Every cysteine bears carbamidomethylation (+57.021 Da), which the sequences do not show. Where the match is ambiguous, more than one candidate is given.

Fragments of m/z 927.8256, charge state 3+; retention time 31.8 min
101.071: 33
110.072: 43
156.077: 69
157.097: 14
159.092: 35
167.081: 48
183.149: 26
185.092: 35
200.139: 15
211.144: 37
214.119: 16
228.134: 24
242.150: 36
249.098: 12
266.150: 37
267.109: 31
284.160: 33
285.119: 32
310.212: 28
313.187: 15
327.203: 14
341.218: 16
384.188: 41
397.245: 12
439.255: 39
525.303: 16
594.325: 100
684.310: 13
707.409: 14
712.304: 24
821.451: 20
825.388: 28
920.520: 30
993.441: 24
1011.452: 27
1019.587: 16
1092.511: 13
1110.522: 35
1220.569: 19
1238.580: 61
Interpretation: ETWTGHIGEVQPSVLQVVNLPIVEH, 0.99
Modifications: none
Formula: C126H197N33O38
Monoisotopic mass: 2780.4497 Da
Precursor mass error: +1.9 ppm
Bond coverage: 13 of 24
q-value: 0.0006
From protein: Prothrombin (F2, F7BFJ1)
Residues: 509-533
Order taken from the database: E1-H6, G8-E9, P12-Q16, P21-I22
Annotation: immonium Q at 101.071, immonium H at 110.072, y(1) at 156.077, PS-CO internal at 157.097, immonium W at 159.092, PS-H2O internal at 167.081, LP-CO internal at 183.149, PS internal at 185.092, VQ-CO internal at 200.139, LP internal at 211.144, VN internal at 214.119, VQ internal at 228.134, LQ internal at 242.150, PSV-H2O internal at 266.150, y(2)-H2O at 267.109, PSV internal at 284.160, y(2) at 285.119, PIV internal at 310.212, VVN internal at 313.187, QVV internal at 327.203, VLQ internal at 341.218, y(3) at 384.188, PSVL internal at 397.245, PIVE internal at 439.255, PSVLQ internal at 525.303, y(5) at 594.325, a(6) at 684.310, y(6) at 707.409, b(6) at 712.304, y(7) at 821.451, b(7) at 825.388, y(8) at 920.520, b(9)-H2O at 993.441, b(9) at 1011.452, y(9) at 1019.587, b(10)-H2O at 1092.511, b(10) at 1110.522, b(11)-H2O at 1220.569, b(11) at 1238.580

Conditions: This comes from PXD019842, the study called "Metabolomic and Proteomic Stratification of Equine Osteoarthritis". Organism: Equus caballus. Recorded for this sample: material: synovial fluid; extract: ProteoMiner depleted. Protease: trypsin. Mass spectrometer used: Q Exactive.